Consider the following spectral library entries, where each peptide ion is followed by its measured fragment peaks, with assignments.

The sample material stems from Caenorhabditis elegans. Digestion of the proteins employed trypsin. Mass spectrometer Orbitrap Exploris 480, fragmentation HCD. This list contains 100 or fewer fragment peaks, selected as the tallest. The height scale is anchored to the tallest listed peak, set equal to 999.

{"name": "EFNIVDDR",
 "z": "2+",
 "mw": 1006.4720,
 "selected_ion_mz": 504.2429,
 "ions": [[120.080,298,"immonium F"],[123.044,26],[129.102,233],[130.086,48],[136.075,999],[141.065,107],[143.117,70],[147.112,113],[152.034,25],[158.092,85,"y1-NH3+"],[165.053,153],[169.060,165],[171.112,52],[175.118,268,"y1+"],[182.080,362],[185.163,34],[186.086,693],[186.106,42],[186.123,58],[197.165,28],[200.138,152],[201.122,56],[207.112,84],[215.138,67],[227.175,26],[228.133,33],[231.112,299],[235.106,51],[240.133,66],[242.186,27],[243.133,68],[244.136,71],[249.122,416,"a2+"],[249.156,50],[251.151,40],[252.134,34],[259.107,210,"b2-H2O+"],[260.195,69],[262.118,51],[266.159,64],[272.170,25],[277.117,96,"b2+"],[277.151,28],[279.145,27],[282.185,31],[285.154,35],[290.145,514,"y2+"],[297.152,27],[317.723,42],[325.149,114],[328.128,60],[337.198,30],[342.173,37],[345.144,146],[346.143,29],[364.235,33],[373.148,372,"b3-H2O+"],[379.244,35],[388.143,29,"y3-NH3+"],[391.161,75,"b3+"],[392.226,42],[405.171,376,"y3+"],[409.223,28],[436.228,263],[441.211,84],[450.284,30],[458.239,100],[485.319,46],[486.237,40,"b4-H2O+"],[486.316,164],[487.214,40,"b4-NH3+"],[495.243,33],[521.264,36],[540.285,45],[549.346,35],[551.254,230],[552.258,239],[563.365,36],[569.271,29],[591.391,66],[617.321,217,"y5+"],[627.308,39],[634.443,36],[662.431,180],[664.340,88],[665.338,136],[712.423,31],[714.339,66,"y6-NH3+"],[721.359,305],[722.362,667],[726.429,40],[731.365,480,"y6+"],[733.409,42],[760.431,31],[797.494,35],[820.430,71],[821.433,224],[825.497,91],[879.451,27],[946.450,32]]}
Conf.: 0.95

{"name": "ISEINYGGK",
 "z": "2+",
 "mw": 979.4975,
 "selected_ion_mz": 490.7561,
 "ions": [[120.080,443],[129.064,26],[129.101,127,"y1-H2O+"],[130.086,111,"y1-NH3+"],[136.075,31,"immonium Y"],[141.065,37],[143.117,274],[147.112,191,"y1+"],[157.061,54],[159.076,29],[171.112,302],[173.128,289,"a2+"],[174.087,51],[175.118,57],[183.112,83,"b2-H2O+"],[187.070,27],[189.086,55],[197.128,31],[199.071,38],[201.122,185,"b2+"],[202.081,45],[204.134,35,"y2+"],[207.111,134],[215.138,36],[217.081,115],[226.117,78],[227.066,37],[231.112,32],[235.106,87],[258.145,26],[260.196,82],[261.155,272,"y3+"],[273.158,52],[288.630,315],[303.214,41],[306.145,30],[312.155,85,"b3-H2O+"],[318.180,106],[323.142,71],[330.164,48,"b3+"],[332.146,47],[339.164,45,"internal EIN-H2O"],[341.194,38],[357.175,35,"internal EIN"],[362.180,30],[424.216,188,"y4+"],[440.724,39],[444.211,45],[479.201,52],[481.733,42],[521.234,51,"y5-NH3+"],[533.286,45],[538.260,229,"y5+"],[559.229,25],[576.252,641],[631.333,33],[645.367,36],[646.375,45],[649.358,78],[651.346,266,"y6+"],[663.284,421],[664.278,113],[762.376,56,"y7-H2O+"],[778.399,57],[780.384,426,"y7+"],[792.346,30],[801.445,31],[810.351,506],[812.375,26],[849.398,115,"y8-H2O+"],[865.435,33],[866.440,35],[867.415,999,"y8+"],[877.406,31],[881.385,160],[882.404,94]]}
Conf.: 0.99

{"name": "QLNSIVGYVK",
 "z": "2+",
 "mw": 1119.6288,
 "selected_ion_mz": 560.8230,
 "ions": [[120.080,294],[129.102,294,"y1-H2O+"],[130.086,136,"y1-NH3+"],[131.081,80],[136.075,179,"immonium Y"],[147.112,275,"y1+"],[157.133,464],[159.076,144],[169.133,57],[173.128,101],[175.118,341],[180.102,45],[183.112,67],[185.127,302],[185.164,221],[187.070,112],[196.143,157],[197.127,301],[200.139,49],[201.122,65],[211.144,64],[213.159,208],[214.154,325,"a2+"],[224.138,66,"b2-H2O+"],[225.122,64,"b2-NH3+"],[228.133,78],[235.118,140],[242.149,95,"b2+"],[246.179,138,"y2+"],[258.108,72],[272.162,102],[289.159,44],[296.198,48],[300.155,370],[320.159,81,"internal VGY"],[324.225,150],[330.192,106],[339.166,95,"b3-NH3+"],[343.198,100],[348.197,56],[360.193,107],[361.184,107],[371.191,165],[402.246,54],[408.184,164],[409.244,91,"y3+"],[422.736,97],[423.298,45],[426.200,117,"b4-NH3+"],[443.273,64],[445.729,55],[454.736,81],[461.287,141],[466.261,348,"y4+"],[474.267,230],[491.241,44],[494.260,75],[497.233,67],[514.351,89],[515.347,51],[521.265,55],[528.812,95],[532.356,110],[538.293,48,"b5-H2O+"],[542.343,120],[551.814,442,"parent-H2O++"],[565.330,480,"y5+"],[598.324,57],[604.325,119],[637.328,701],[642.376,74],[670.883,705],[678.424,148,"y6+"],[694.390,97,"b7-H2O+"],[696.365,50],[697.393,68],[703.395,53],[706.400,999],[710.332,100],[711.414,49],[750.408,317],[761.427,879],[762.948,156],[765.447,182,"y7+"],[806.407,52],[809.449,48],[821.444,238],[823.419,56],[829.454,47],[844.463,92],[857.446,60,"b8-H2O+"],[862.463,56,"y8-NH3+"],[879.487,355,"y8+"],[894.449,88],[908.458,86],[921.496,46],[936.472,638],[992.550,46],[1007.512,300],[1099.580,53]]}
Conf.: 0.99